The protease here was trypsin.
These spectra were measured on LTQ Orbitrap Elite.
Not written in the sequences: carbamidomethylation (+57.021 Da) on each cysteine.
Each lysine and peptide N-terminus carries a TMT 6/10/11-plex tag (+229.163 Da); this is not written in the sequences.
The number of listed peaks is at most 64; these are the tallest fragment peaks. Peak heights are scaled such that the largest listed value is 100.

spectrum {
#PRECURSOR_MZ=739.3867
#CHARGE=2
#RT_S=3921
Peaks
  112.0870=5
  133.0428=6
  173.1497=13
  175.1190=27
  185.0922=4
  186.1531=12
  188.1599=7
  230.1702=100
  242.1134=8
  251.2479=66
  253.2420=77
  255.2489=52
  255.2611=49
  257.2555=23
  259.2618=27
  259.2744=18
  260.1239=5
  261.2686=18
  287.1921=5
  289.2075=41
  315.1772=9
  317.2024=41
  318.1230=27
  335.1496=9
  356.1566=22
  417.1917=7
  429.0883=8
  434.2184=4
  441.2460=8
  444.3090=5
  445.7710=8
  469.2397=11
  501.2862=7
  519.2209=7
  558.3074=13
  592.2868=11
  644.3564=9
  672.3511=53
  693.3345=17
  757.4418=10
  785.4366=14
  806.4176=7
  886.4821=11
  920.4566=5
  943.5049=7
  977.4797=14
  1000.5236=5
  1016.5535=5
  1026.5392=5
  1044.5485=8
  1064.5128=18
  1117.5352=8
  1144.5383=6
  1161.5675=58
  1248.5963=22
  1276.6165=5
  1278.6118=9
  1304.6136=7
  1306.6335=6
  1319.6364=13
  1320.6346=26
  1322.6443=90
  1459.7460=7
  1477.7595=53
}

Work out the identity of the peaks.
* 230.1702 = whole tag
* 1161.5675 = y11
* 672.3511 = b5
* 1477.7595 = p
* 317.2024 = b1
* 289.2075 = a1
* 318.1230 = y2-NH3
* 175.1190 = y1
* 356.1566 = internal PSGN
* 1064.5128 = y10
* 693.3345 = y6
* 785.4366 = b6
* 977.4797 = y9
* 558.3074 = b4
* 592.2868 = y5
* 886.4821 = b7
* 469.2397 = internal PSGNI
* 757.4418 = a6
* 644.3564 = a5
* 335.1496 = y2
* 1044.5485 = b9
* 242.1134 = internal PSG
* 806.4176 = y7
* 943.5049 = b8
* 501.2862 = b3
* 417.1917 = y3-NH3
* 1144.5383 = y11-NH3
* 133.0428 = C(cam) immonium
* 260.1239 = internal TGT
* 1016.5535 = a9
* 920.4566 = y8
* 112.0870 = R-NH3 immonium
* 1026.5392 = b9-H2O
* 434.2184 = y3

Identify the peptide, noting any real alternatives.
  SPSGNITGTVCR 99%